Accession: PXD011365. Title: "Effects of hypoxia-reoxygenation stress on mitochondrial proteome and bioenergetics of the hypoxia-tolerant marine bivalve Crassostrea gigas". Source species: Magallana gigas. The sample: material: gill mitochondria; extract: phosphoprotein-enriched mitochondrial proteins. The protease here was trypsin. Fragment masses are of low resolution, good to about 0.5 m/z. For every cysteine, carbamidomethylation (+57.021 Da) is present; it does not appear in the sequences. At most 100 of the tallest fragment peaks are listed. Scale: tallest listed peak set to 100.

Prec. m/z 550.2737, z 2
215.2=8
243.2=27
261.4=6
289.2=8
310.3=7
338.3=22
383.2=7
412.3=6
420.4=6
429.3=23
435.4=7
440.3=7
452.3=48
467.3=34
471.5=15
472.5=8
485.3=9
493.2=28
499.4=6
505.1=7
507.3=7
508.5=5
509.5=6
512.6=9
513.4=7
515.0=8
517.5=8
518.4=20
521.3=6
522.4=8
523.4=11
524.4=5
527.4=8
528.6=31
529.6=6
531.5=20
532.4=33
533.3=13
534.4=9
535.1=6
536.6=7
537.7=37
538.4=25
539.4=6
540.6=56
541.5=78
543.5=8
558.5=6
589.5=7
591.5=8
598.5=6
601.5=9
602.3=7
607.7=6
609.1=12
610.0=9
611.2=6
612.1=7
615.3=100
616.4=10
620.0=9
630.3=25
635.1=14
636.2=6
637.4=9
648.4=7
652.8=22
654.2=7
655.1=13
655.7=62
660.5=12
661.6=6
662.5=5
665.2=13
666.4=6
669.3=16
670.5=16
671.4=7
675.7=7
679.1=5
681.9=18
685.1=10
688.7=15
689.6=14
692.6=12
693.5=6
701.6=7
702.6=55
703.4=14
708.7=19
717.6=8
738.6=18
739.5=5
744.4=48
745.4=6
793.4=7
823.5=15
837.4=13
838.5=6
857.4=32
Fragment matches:
289.2,y2 +NR
452.3,y3 +Y
615.3,y4 +Y
744.4,y5 +E
857.4,y6 +L
429.3,y6(2+)
243.2,b2 +EI
485.3,b4 +LE
648.4,b5 +Y
338.3,b3-18
467.3,b4-18
630.3,b5-18
793.4,b6-18
215.2,a2
541.5,parent-18(2+)
616.4,y4 isotope
745.4,y5 isotope
Sequence: EILEYYNR (confidence 99%)
Theoretical neutral mass: 1098.5346 Da | Stretches of unproven order: E1-I2, N7-R8